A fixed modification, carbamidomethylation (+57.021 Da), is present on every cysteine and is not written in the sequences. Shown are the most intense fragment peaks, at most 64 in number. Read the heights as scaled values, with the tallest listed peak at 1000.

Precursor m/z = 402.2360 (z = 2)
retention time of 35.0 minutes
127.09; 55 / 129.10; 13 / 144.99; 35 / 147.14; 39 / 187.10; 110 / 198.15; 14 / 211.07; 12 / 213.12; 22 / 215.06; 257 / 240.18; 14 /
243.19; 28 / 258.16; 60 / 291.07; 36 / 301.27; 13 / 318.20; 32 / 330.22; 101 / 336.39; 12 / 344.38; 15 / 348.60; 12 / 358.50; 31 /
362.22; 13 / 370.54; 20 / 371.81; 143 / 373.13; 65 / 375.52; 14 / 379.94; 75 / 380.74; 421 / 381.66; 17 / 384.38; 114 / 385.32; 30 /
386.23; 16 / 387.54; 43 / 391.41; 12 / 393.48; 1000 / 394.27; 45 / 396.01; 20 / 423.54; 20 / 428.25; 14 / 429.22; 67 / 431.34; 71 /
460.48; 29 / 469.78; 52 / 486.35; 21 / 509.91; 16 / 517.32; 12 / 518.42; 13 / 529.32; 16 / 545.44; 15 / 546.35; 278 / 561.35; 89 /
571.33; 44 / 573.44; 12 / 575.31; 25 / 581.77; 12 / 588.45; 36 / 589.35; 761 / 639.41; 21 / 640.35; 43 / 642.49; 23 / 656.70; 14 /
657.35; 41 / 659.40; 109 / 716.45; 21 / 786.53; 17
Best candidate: SGLDLK(carb)K
ID confidence: probable, 90%
Modifications: carbamylation on K6
Explained intensity: 42%
Protein's organism: Bacillus subtilis
Residues whose order the peaks leave open: none
Annotated peaks: y1 (147.14), y2 (318.20), y3 (431.34), y4 (546.35), y5 (659.40), y5++ (330.22), y6 (716.45), b2 (144.99), b3 (258.16), b4 (373.13), b5 (486.35), b6 (657.35), y5-NH3 (642.49), b2-H2O (127.09), b6-H2O (639.41), b6-NH3 (640.35), precursor-H2O++ (393.48)

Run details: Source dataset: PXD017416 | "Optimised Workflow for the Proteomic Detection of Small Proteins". Taxonomy: Bacillus subtilis subsp. subtilis str. 168. The sample: strain: 168 trp+; material: cells; extract: Lys-C digest; method: LTQ Orbitrap Elite, CID. Fragmentation | CID. The fragment scans are low resolution (about ±0.5 m/z).